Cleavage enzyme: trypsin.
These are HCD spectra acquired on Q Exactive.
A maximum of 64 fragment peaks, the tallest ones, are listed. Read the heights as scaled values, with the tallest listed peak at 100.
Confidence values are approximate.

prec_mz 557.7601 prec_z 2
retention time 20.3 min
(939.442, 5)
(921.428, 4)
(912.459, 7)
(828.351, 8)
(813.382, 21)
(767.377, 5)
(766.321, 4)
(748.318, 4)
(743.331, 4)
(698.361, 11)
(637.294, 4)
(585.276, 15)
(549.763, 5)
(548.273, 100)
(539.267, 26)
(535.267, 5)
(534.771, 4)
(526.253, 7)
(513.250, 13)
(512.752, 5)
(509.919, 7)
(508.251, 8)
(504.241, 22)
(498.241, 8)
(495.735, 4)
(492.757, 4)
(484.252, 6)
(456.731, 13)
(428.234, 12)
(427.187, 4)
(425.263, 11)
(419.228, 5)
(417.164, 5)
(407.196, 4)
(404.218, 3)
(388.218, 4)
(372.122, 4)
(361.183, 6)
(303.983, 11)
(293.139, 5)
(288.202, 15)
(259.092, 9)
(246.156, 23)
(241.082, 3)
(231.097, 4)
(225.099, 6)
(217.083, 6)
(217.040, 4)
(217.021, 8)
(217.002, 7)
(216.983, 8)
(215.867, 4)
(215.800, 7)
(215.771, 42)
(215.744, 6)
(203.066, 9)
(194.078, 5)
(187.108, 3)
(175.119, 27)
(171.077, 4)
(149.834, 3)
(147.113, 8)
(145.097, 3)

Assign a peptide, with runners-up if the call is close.
SDVDLSHGER
Confidence: 0.99
Alternative assignments: none

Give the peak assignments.
y1 175.12
b2 203.07
y5(2+) 293.14
y3 361.18
y7(2+) 407.20
b4 417.16
y8(2+) 456.73
y4 498.24
y5 585.28
y6 698.36
y7 813.38
y8 912.46

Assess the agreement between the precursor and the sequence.
The calculated m/z comes out at 557.7598, for an error of +0.5 ppm.